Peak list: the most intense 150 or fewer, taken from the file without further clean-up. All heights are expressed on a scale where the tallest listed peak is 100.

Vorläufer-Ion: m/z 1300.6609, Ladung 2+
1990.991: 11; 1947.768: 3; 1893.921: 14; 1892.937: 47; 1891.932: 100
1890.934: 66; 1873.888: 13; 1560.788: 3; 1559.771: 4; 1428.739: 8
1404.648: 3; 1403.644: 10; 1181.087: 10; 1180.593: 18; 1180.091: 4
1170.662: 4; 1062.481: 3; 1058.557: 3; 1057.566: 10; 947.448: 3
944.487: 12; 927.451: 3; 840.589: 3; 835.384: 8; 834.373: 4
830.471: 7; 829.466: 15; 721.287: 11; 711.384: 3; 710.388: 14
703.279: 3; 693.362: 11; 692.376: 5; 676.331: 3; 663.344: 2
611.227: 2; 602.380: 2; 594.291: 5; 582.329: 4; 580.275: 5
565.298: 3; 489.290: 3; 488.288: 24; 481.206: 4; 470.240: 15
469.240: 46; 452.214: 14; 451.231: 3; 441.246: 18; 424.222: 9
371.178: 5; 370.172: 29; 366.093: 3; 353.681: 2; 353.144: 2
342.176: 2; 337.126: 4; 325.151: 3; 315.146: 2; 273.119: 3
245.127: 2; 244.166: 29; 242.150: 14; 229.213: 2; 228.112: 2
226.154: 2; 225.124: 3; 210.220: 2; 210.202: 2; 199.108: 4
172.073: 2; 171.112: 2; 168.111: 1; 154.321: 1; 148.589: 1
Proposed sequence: LQPTGNVPSFMEEIIDNNLPFPK (prob. 90%)
PTMs: none
Molecular formula: C118H182N28O36S
Bond coverage: 10 of 22
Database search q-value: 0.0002
Organism: Bdellovibrio bacteriovorus
Measured neutral mass: 2599.307 Da
Residues whose order the peaks leave open: L1-Q2, P3-V7, P8-F10, N17-L19, P20-F21, P22-K23
Annotation:
225.12 b2-NH3+
226.15 y2-H2O+
242.15 b2+
244.17 y2+
273.12 internal TGN
342.18 internal NNL
370.17 internal PTGN
371.18 internal PTGN isotope
469.24 internal PTGNV
470.24 internal PTGNV isotope
488.29 y4+
489.29 y4+ isotope
594.29 b6-NH3+
692.38 b7-H2O+
693.36 b7-NH3+
710.39 b7+
721.29 internal PSFMEE
829.47 y7+
830.47 y7+ isotope
927.45 y8-NH3+
944.49 y8+
1057.57 y9+
1170.66 y10+
1180.09 y21++
1428.74 y12+
1559.77 y13+
1873.89 y16-NH3+
1890.93 y16+
1891.93 y16+ isotope
1892.94 y16+ 2nd isotope

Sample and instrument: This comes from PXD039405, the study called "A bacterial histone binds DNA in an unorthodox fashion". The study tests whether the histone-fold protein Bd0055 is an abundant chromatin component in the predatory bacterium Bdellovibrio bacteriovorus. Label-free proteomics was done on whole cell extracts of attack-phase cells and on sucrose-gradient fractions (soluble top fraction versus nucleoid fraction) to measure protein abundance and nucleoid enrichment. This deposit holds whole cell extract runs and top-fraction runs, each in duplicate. Sample details: organism: Bdellovibrio bacteriovorus; material: cells; extract: whole cell extract; method: Q Exactive, HCD, 120 min gradient. Digestion: trypsin. Which fragmentation method? HCD.